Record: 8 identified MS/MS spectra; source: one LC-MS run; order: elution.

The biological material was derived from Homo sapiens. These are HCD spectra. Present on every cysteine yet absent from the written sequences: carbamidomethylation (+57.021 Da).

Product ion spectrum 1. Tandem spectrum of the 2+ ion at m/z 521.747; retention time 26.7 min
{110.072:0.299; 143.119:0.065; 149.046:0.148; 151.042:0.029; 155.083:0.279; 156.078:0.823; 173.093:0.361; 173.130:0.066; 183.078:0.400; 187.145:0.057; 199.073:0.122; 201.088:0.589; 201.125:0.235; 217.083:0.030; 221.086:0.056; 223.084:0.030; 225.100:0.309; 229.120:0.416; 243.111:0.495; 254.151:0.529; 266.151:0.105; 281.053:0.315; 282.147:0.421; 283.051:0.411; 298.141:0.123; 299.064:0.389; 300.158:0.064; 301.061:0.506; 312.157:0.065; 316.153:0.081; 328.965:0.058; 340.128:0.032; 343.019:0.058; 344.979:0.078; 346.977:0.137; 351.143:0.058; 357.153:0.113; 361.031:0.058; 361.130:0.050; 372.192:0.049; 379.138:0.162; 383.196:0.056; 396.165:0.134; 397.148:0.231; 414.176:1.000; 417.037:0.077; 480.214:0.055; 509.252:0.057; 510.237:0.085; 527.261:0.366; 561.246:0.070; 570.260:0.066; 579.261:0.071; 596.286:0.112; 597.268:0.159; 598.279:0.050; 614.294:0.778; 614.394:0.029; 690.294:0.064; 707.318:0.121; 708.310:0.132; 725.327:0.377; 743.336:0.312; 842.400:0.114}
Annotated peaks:
414.176,y(4)
156.078,y(1)
614.294,y(6)
201.088,b(2)
243.111,y(2)
282.147,b(3)-H2O
229.120,internal VE
183.078,b(2)-H2O
725.327,y(7)-H2O
527.261,y(5)
173.093,a(2)
743.336,y(7)
225.100,y(2)-H2O
110.072,imm(H)
201.125,internal SL
397.148,y(4)-NH3
597.268,y(6)-NH3
396.165,y(4)-H2O
298.141,internal VES-H2O
199.073,internal ES-H2O
842.400,y(8)
357.153,y(3)
596.286,y(6)-H2O
510.237,y(5)-NH3
316.153,internal VES
173.130,internal SL-CO
300.158,b(3)
509.252,y(5)-H2O
372.192,internal SLGN
340.128,y(3)-NH3
217.083,internal ES
Peptide: EAVESLGNSH [99%]

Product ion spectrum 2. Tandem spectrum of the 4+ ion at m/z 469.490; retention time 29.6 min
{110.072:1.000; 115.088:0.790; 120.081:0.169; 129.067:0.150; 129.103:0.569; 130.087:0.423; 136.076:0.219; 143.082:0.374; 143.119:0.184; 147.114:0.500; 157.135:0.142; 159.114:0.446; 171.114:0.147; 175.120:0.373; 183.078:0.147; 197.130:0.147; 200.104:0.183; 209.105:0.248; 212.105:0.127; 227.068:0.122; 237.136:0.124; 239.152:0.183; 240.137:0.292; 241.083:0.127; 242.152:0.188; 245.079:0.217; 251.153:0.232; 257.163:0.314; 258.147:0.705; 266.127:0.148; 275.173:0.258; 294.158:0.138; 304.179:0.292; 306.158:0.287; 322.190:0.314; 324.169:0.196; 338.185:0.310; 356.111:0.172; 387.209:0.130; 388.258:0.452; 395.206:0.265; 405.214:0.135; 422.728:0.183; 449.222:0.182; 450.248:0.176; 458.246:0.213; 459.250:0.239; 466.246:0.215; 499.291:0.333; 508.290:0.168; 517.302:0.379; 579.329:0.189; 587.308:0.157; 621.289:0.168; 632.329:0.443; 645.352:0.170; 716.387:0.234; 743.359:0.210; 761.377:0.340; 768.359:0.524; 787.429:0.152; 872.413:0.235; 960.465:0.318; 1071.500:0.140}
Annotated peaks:
110.072,imm(H)
115.088,a(2)
258.147,y(2)-NH3
129.103,y(1)-H2O
147.114,y(1)
388.258,y(3)
632.329,y(5)
130.087,y(1)-NH3
517.302,y(4)
143.082,b(2)
761.377,y(6)
499.291,y(4)-H2O
960.465,y(8)
257.163,y(2)-H2O
322.190,internal HAL
306.158,internal SVH-H2O
395.206,internal ASVH
275.173,y(2)
209.105,internal HA
459.250,internal HALH
872.413,y(7)-NH3
251.153,internal LH
245.079,internal ED
466.246,b(5)
458.246,b(9)²⁺
743.359,y(6)-H2O
324.169,internal SVH
242.152,internal LQ
200.104,internal QA
450.248,internal ALHQ
787.429,b(8)
266.127,internal HQ
1071.500,y(9)-NH3
212.105,b(3)-H2O
237.136,internal VH
227.068,internal ED-H2O
Peptide: AASVHALHQAQEDELQK [99%]

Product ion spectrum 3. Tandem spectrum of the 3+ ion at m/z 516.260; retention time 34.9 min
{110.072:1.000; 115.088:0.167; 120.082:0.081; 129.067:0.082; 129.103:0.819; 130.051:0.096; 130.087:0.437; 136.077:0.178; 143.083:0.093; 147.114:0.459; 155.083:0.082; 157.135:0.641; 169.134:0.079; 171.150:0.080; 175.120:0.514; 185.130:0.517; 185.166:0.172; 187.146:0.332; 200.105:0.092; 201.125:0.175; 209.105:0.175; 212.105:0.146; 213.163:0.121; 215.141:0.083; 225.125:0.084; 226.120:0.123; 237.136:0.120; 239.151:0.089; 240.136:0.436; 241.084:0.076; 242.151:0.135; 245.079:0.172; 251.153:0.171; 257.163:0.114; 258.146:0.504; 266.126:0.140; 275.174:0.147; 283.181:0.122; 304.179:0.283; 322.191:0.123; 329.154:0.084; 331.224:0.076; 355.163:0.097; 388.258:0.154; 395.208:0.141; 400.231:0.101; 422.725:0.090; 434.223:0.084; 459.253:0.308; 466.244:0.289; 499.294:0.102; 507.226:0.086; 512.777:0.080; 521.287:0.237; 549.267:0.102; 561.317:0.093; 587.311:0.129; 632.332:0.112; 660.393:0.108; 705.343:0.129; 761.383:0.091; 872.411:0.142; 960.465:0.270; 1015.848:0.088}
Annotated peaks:
110.072,imm(H)
129.103,y(1)-H2O
258.146,y(2)-NH3
147.114,y(1)
130.087,y(1)-NH3
459.253,b(4)
304.179,b(3)-H2O
960.465,y(8)
209.105,b(2)
388.258,y(3)
275.174,y(2)
872.411,y(7)-NH3
587.311,b(5)
322.191,b(3)
257.163,y(2)-H2O
632.332,y(5)
499.294,y(4)-H2O
761.383,y(6)
507.226,b(9)-NH3²⁺
Peptide: HALHQAQEDELQK [99%]

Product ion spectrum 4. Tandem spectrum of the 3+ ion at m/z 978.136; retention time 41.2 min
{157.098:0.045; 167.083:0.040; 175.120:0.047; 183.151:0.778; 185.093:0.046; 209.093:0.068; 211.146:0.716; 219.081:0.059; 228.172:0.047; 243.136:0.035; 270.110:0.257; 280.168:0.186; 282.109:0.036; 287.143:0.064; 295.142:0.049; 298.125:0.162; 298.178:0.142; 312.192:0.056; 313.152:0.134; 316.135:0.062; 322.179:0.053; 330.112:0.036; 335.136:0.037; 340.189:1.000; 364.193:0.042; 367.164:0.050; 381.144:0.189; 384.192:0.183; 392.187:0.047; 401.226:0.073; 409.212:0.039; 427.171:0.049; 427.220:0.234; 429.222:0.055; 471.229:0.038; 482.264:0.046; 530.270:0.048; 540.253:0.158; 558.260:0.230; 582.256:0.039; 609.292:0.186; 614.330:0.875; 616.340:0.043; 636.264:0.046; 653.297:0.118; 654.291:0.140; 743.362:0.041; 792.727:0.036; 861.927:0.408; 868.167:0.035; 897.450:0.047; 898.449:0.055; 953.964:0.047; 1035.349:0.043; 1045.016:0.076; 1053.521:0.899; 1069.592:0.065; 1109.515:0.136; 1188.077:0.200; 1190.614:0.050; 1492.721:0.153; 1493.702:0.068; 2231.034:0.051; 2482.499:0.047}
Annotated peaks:
340.189,internal PLE
1053.521,y(20)²⁺
614.330,y(6)
861.927,y(16)²⁺
270.110,internal PGD
427.220,internal SPLE
558.260,b(5)
1188.077,y(23)²⁺
280.168,internal SPL-H2O
609.292,internal PLEPGD
384.192,internal PSQA
298.125,b(3)-H2O
540.253,b(5)-H2O
298.178,internal SPL
313.152,internal PSQ
1045.016,y(20)-NH3²⁺
401.226,a(4)
1069.592,y(10)
316.135,b(3)
219.081,b(2)
429.222,b(4)
322.179,internal PLE-H2O
367.164,internal PGDP
295.142,internal PSQ-H2O
530.270,a(5)
897.450,y(17)²⁺
175.120,y(1)
743.362,y(7)
582.256,internal PGDPSQ
Peptide: MSPLEPGDPSQAPPNSEEGLREPPGTSR [90%]

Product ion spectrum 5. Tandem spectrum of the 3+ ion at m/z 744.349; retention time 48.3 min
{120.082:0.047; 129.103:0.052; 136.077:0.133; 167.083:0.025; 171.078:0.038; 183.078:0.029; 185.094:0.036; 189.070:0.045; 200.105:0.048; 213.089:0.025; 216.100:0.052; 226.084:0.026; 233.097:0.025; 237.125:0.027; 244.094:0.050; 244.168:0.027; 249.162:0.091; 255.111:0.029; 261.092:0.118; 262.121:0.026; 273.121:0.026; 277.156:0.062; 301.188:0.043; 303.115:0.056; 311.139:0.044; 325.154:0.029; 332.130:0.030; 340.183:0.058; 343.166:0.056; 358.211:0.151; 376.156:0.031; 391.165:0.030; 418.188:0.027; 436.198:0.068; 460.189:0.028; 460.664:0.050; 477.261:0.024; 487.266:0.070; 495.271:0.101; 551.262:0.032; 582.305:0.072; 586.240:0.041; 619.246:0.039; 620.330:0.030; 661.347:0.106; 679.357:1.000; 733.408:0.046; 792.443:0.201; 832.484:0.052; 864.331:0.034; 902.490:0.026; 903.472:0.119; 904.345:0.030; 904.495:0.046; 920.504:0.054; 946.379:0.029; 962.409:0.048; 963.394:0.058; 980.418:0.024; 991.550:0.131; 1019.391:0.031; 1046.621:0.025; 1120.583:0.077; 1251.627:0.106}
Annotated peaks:
679.357,y(7)
792.443,y(8)
358.211,y(4)
903.472,y(9)-NH3
261.092,internal ME
661.347,y(7)-H2O
1251.627,y(12)
495.271,y(5)
1120.583,y(11)
582.305,y(6)
487.266,y(10)-H2O²⁺
436.198,internal PSHGG
963.394,b(9)-NH3
340.183,y(7)²⁺
343.166,internal NEV
303.115,b(3)
920.504,y(9)
129.103,y(1)-H2O
216.100,internal NT
244.094,internal NE
200.105,internal AQ
962.409,b(9)-H2O
120.082,imm(F)
189.070,b(2)
301.188,y(3)
185.094,internal PS
864.331,b(8)-NH3
391.165,internal FNE
332.130,internal MEA
325.154,internal NEV-H2O
255.111,internal GNT-H2O
460.189,internal MEAQ
244.168,y(2)
262.121,internal FN
273.121,internal GNT
902.490,y(9)-H2O
226.084,internal NE-H2O
233.097,internal ME-CO
167.083,internal PS-H2O
980.418,b(9)
Peptide: MGNTSFNEVMEAQLPSHGGPK [99%]

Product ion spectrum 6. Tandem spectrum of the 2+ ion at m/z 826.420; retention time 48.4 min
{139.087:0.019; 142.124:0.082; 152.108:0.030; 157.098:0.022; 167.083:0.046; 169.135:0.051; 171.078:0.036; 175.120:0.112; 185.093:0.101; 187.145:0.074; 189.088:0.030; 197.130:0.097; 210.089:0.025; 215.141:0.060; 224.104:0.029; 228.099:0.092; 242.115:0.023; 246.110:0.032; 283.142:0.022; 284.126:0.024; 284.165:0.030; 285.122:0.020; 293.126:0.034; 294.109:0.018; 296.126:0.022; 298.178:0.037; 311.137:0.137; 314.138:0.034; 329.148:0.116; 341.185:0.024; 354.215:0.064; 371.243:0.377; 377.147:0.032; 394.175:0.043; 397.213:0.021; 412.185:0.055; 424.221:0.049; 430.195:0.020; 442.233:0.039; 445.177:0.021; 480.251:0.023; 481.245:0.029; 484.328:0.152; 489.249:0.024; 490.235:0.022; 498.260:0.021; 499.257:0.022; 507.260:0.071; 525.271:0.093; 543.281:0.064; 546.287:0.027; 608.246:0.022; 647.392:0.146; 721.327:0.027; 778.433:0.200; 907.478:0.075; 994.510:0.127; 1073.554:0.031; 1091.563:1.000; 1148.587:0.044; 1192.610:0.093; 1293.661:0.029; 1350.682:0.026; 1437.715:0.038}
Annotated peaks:
1091.563,y(9)
371.243,y(3)
778.433,y(6)
484.328,y(4)
647.392,y(5)
994.510,y(8)
175.120,y(1)
185.093,internal PS
197.130,b(2)-H2O
1192.610,y(10)
228.099,internal TSG-H2O
907.478,y(7)
187.145,a(2)
354.215,y(3)-NH3
543.281,b(6)-H2O
215.141,b(2)
167.083,internal PS-H2O
442.233,b(5)-H2O
1437.715,y(13)
171.078,internal TS-H2O
314.138,internal PSE
246.110,internal TSG
1073.554,y(9)-H2O
189.088,internal TS
284.165,b(3)-H2O
1293.661,y(11)
721.327,internal PSEMYL
546.287,y(9)²⁺
1350.682,y(12)
489.249,y(8)-NH3²⁺
341.185,b(4)-H2O
157.098,internal PS-CO
296.126,internal PSE-H2O
608.246,internal PSEMY
445.177,internal PSEM
Peptide: LTSGTTPSEMYLPVR [90%]

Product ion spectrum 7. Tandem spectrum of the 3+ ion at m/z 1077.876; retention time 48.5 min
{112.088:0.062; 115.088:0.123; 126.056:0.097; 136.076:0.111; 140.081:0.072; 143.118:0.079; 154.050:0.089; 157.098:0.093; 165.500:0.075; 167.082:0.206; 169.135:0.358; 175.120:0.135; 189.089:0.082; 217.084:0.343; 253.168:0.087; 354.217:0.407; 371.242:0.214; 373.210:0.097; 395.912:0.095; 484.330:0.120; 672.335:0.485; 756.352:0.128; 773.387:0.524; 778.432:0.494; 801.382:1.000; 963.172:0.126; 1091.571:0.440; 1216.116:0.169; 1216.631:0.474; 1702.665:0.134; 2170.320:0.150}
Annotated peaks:
801.382,b(7)
773.387,a(7)
778.432,y(6)
672.335,b(6)
1091.571,y(9)
354.217,y(3)-NH3
217.084,b(2)
371.242,y(3)
1216.116,y(23)²⁺
175.120,y(1)
484.330,y(4)
136.076,imm(Y)
189.089,a(2)
112.088,imm(R-NH3)
Peptide: SEEGLREPPGTSRPSLTSGTTPSEMYLPVR [90%]

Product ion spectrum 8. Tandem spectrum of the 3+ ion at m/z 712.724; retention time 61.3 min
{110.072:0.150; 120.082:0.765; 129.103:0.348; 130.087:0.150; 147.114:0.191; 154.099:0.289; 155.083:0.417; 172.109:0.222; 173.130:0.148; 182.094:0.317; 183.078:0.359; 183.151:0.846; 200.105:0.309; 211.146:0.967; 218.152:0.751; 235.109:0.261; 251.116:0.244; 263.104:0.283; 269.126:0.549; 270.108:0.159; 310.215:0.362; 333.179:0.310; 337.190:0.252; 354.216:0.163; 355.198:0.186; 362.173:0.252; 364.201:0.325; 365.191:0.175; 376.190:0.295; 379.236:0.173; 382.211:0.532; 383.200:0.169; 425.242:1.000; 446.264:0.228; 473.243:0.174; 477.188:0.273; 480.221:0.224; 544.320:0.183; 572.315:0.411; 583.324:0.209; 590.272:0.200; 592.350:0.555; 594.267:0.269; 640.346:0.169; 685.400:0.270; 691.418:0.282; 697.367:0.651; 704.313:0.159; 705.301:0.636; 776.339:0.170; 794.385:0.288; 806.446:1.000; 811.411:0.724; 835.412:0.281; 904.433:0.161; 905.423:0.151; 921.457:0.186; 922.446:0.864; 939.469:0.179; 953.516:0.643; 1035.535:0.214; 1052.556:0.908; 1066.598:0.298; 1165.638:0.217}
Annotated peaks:
806.446,b(8)-H2O
425.242,internal PLVD
211.146,internal LP
1052.556,y(10)
922.446,y(9)-NH3
183.151,internal LP-CO
120.082,imm(F)
218.152,y(2)
811.411,y(8)
697.367,y(7)
953.516,b(9)-H2O
592.350,b(6)-H2O
269.126,b(3)-H2O
382.211,b(4)-H2O
572.315,internal PLVDF
310.215,internal PLV
183.078,b(2)-NH3
129.103,y(1)-H2O
182.094,b(2)-H2O
333.179,y(3)
200.105,b(2)
1066.598,b(10)-H2O
376.190,internal DFI
794.385,y(8)-NH3
263.104,internal DF
691.418,b(7)-H2O
685.400,internal PLVDFI
235.109,internal DF-CO
362.173,internal VDF
446.264,y(4)
172.109,a(2)
1165.638,y(11)
1035.535,y(10)-NH3
583.324,y(5)
147.114,y(1)
921.457,y(9)-H2O
939.469,y(9)
640.346,y(6)
270.108,b(3)-NH3
110.072,imm(H)
130.087,y(1)-NH3
Peptide: QASLPLVDFIIQNGGHLDAK [99%]